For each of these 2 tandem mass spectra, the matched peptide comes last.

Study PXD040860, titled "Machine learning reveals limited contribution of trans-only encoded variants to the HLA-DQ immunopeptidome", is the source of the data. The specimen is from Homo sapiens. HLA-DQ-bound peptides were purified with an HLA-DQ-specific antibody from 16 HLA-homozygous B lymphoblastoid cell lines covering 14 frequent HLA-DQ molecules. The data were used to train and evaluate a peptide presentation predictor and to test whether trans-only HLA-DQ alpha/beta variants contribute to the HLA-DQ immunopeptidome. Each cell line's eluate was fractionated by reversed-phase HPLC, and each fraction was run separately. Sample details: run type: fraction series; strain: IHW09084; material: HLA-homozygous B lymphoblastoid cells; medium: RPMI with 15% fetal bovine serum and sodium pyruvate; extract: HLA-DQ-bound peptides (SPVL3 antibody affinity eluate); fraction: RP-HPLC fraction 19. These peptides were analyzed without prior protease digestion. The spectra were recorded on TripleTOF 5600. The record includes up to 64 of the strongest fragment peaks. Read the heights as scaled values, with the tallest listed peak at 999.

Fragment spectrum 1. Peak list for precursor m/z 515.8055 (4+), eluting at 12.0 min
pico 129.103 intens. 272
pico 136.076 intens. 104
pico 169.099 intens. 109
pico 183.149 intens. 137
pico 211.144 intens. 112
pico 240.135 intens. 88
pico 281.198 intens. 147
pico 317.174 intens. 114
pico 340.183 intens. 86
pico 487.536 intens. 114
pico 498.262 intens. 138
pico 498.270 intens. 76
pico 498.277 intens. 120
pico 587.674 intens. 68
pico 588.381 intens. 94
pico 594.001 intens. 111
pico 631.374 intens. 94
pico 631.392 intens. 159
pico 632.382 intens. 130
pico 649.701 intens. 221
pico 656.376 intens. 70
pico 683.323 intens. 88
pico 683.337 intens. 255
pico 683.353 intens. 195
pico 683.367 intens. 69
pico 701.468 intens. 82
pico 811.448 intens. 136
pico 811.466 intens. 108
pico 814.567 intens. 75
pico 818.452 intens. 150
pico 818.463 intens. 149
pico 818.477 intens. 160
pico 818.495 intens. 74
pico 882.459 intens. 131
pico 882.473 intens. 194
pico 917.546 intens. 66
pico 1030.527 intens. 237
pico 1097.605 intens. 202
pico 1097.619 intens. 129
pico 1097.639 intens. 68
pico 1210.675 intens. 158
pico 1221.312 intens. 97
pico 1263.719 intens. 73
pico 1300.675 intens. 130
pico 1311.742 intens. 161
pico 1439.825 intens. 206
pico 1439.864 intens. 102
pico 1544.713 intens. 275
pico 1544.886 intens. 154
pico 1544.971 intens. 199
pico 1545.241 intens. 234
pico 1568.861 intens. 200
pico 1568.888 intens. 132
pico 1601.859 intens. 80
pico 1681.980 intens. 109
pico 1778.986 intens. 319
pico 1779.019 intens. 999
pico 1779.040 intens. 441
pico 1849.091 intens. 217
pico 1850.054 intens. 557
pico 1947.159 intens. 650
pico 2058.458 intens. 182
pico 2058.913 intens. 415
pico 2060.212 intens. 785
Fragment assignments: y4 at 498.27; y6 at 683.35; y7 at 811.45; y8 at 882.47; y10 at 1097.61; y11 at 1210.68; y12 at 1311.74; y12^2 at 656.38; y13 at 1439.83; y14 at 1568.89; y15 at 1681.98; y16 at 1779.02; y17 at 1850.05; y18^3 at 649.70; y18^4 at 487.54; b2 at 211.14; b15-18 at 1544.89; a2 at 183.15
Top candidate: LPAPIEKTISKAKGQPREP
Probability correct: 99%
Elemental formula: C92H158N26O27
Monoisotopic mass: 2059.1790 Da
Intensity explained: 33%
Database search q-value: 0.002

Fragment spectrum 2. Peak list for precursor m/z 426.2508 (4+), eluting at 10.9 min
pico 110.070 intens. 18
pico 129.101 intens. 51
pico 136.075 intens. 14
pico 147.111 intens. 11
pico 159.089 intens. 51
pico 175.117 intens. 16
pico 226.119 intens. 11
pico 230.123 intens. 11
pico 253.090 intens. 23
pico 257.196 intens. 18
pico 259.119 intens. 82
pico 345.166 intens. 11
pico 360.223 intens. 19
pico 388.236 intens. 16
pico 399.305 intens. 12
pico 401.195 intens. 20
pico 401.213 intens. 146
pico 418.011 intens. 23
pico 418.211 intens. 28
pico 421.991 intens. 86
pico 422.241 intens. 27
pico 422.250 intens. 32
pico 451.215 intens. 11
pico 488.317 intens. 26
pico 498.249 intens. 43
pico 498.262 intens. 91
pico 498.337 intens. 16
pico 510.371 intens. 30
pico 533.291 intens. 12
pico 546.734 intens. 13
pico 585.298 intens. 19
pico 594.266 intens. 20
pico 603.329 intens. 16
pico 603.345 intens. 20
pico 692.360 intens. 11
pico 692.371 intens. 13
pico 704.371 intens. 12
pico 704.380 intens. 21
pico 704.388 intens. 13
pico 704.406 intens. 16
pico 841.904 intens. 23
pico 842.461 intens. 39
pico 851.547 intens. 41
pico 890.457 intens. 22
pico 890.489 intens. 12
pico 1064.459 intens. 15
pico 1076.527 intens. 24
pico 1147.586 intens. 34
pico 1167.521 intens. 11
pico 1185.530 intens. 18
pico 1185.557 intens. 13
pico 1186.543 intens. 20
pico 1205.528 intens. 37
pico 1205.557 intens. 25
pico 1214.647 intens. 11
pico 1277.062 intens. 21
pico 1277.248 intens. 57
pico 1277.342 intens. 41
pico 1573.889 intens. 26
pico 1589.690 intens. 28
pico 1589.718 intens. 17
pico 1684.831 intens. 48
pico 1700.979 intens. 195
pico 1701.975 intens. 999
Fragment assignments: y1 at 147.11; y3 at 360.22; y4 at 488.32; y5 at 603.35; y6 at 704.39; y7 at 890.49; y9 at 1147.59; y13 at 1573.89; b2 at 257.20; b2^2 at 129.10; b10 at 1214.65; precursor-17^4 at 421.99; precursor at 1701.98; imm W at 159.09; precursor-17^4 M+1 at 422.24
Top candidate: KKKGIAWWTDKNVK
Probability correct: 90%
Elemental formula: C80H128N22O19
Monoisotopic mass: 1700.9726 Da
Intensity explained: 48%
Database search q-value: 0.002